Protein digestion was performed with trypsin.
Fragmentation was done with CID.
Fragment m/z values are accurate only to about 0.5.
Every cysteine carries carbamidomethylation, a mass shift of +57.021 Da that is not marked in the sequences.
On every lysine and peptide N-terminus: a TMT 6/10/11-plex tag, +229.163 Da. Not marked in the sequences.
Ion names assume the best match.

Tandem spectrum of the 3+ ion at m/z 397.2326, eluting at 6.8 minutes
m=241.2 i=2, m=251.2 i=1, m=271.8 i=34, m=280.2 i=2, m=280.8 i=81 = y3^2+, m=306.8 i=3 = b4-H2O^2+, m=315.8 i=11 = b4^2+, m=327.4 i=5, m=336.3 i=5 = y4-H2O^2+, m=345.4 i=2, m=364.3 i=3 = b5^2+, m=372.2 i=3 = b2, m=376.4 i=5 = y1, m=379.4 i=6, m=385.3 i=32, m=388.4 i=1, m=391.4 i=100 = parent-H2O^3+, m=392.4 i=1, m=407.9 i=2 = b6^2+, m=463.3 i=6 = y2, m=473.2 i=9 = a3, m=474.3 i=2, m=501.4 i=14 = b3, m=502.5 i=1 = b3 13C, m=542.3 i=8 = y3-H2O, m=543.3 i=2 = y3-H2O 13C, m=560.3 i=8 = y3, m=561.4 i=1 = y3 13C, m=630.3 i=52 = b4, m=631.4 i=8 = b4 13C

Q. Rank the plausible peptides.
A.
1) AAEEPSK | 98%